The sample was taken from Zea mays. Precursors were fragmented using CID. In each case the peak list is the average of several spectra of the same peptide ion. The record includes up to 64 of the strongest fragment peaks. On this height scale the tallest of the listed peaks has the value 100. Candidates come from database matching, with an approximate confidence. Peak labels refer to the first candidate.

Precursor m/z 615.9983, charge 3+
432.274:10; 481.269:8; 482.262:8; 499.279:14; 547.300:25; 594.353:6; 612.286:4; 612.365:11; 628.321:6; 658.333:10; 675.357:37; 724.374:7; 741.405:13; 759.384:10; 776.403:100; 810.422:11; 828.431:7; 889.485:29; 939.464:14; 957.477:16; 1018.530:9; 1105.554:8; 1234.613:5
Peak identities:
* 776.40 = y7
* 675.36 = y6
* 889.49 = y8
* 547.30 = y5
* 957.48 = b9
* 939.46 = b9-H2O
* 499.28 = b5
* 741.41 = b7
* 810.42 = b8-H2O
* 612.37 = b6
* 759.38 = y7-NH3
* 658.33 = y6-NH3
* 432.27 = y4
* 1018.53 = y9
* 1105.55 = y10
* 482.26 = b5-NH3
* 481.27 = b5-H2O
* 828.43 = b8
* 724.37 = b7-NH3
* 594.35 = b6-H2O
* 1234.61 = y11
Rank 1: LAVNTLESEITQDATLK (very strong)
Elemental formula: C79H136N20O30
Matched intensity: 97%